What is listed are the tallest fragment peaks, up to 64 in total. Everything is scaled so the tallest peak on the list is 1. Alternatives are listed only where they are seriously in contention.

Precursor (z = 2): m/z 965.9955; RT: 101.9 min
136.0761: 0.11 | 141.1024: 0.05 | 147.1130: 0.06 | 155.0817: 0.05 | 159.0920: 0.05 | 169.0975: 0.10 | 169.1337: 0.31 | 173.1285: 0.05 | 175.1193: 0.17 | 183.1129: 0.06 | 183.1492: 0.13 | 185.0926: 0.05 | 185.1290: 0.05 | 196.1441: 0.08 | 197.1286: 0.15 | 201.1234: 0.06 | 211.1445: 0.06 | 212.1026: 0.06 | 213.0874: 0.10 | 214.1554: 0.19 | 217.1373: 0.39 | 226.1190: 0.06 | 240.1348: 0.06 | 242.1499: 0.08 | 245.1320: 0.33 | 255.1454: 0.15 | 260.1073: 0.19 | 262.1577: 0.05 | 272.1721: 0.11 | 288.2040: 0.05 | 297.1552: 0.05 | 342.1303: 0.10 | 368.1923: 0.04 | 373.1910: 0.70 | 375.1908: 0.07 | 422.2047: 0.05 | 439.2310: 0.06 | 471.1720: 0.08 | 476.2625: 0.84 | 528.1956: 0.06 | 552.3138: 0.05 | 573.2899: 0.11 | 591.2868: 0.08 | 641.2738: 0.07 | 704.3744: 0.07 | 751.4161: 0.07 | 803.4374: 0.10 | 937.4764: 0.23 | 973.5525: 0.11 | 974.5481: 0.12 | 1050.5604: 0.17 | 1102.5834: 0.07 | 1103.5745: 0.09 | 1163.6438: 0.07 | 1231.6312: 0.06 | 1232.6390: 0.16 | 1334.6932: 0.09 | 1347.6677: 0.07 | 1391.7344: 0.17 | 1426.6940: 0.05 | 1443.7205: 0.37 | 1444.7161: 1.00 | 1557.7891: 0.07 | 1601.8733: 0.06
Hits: {"LSEPLGGNLLGEYTQLAR": "fairly high, 90%"}
Chemical formula: C85H139N23O28; Precursor mass error: -20.5 ppm; Matched intensity: 27%; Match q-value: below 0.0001; Organism: Felis catus
Identified fragments:
136.0761: 0.11 = immonium Y | 141.1024: 0.05 = none | 147.1130: 0.06 = none | 155.0817: 0.05 = none | 159.0920: 0.05 = none | 169.0975: 0.10 = none | 169.1337: 0.31 = none | 173.1285: 0.05 = a2 | 175.1193: 0.17 = y1 | 183.1129: 0.06 = b2-H2O | 183.1492: 0.13 = none | 185.0926: 0.05 = none | 185.1290: 0.05 = none | 196.1441: 0.08 = none | 197.1286: 0.15 = none | 201.1234: 0.06 = b2 | 211.1445: 0.06 = none | 212.1026: 0.06 = none | 213.0874: 0.10 = none | 214.1554: 0.19 = none | 217.1373: 0.39 = none | 226.1190: 0.06 = none | 240.1348: 0.06 = none | 242.1499: 0.08 = none | 245.1320: 0.33 = none | 255.1454: 0.15 = none | 260.1073: 0.19 = none | 262.1577: 0.05 = none | 272.1721: 0.11 = none | 288.2040: 0.05 = none | 297.1552: 0.05 = none | 342.1303: 0.10 = none | 368.1923: 0.04 = none | 373.1910: 0.70 = none | 375.1908: 0.07 = none | 422.2047: 0.05 = none | 439.2310: 0.06 = PLGGN internal | 471.1720: 0.08 = none | 476.2625: 0.84 = none | 528.1956: 0.06 = none | 552.3138: 0.05 = PLGGNL internal | 573.2899: 0.11 = none | 591.2868: 0.08 = none | 641.2738: 0.07 = none | 704.3744: 0.07 = none | 751.4161: 0.07 = y6 | 803.4374: 0.10 = none | 937.4764: 0.23 = y8 | 973.5525: 0.11 = none | 974.5481: 0.12 = none | 1050.5604: 0.17 = y9 | 1102.5834: 0.07 = none | 1103.5745: 0.09 = none | 1163.6438: 0.07 = y10 | 1231.6312: 0.06 = none | 1232.6390: 0.16 = none | 1334.6932: 0.09 = y12 | 1347.6677: 0.07 = none | 1391.7344: 0.17 = y13 | 1426.6940: 0.05 = none | 1443.7205: 0.37 = none | 1444.7161: 1.00 = b14 | 1557.7891: 0.07 = none | 1601.8733: 0.06 = y15
Likely also present: LMQIPDEEGIVIDGFPR (2+), giving 245.1320: b2; 272.1721: y2; 373.1910: b3; 476.2625: y4; 591.2868: y5; 704.3744: y6; 803.4374: y7; 973.5525: y9; 1231.6312: y11; 1443.7205: y13

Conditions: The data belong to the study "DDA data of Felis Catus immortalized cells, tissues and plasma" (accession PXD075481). In terms of species, the sample is from Felis catus. Recorded for this sample: material: brain tissue; health: healthy. The proteins underwent trypsin digestion. The fragmentation method was HCD, and the measurements were made on Q Exactive HF.